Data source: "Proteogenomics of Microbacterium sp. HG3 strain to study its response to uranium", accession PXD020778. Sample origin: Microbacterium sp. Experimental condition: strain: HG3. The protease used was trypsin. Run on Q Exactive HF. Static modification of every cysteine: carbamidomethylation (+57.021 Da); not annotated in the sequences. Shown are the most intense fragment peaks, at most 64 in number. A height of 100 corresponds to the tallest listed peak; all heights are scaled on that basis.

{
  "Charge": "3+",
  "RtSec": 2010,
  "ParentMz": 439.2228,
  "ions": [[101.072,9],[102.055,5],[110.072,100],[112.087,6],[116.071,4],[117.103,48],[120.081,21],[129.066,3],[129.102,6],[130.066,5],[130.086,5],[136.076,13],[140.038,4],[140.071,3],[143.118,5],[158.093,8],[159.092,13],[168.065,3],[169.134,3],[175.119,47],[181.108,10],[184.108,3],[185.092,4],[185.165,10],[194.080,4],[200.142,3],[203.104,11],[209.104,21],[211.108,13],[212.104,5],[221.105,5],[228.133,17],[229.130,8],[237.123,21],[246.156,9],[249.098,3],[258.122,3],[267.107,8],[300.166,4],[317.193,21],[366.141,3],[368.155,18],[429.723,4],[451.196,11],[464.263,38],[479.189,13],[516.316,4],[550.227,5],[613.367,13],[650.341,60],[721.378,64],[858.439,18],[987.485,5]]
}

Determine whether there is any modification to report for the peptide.
No reportable modification.

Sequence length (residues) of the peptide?
Number of residues: 11.

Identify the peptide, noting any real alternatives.
VQTEHAWFAAR
Confidence: 99%

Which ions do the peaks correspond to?
y1 at 175.12, y2 at 246.16, y3 at 317.19, y4 at 464.26, y5 at 650.34, y6 at 721.38, y7 at 858.44, y7^2+ at 429.72, y8 at 987.49, b2 at 228.13, y1-NH3 at 158.09, y2-NH3 at 229.13, y3-NH3 at 300.17, b2-NH3 at 211.11, a2 at 200.14, int. HA-CO at 181.11, int. HA at 209.10, int. EH-H2O at 249.10, int. AW at 258.12, int. EH at 267.11, int. TEH at 368.16, Imm-Q at 101.07, Imm-E at 102.06, Imm-H at 110.07, Imm-R-NH3 at 112.09, Imm-F at 120.08, Imm-W at 159.09

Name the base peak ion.
You are looking at Imm-H at m/z 110.072, which corresponds to the immonium ion of histidine.

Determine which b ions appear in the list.
b2.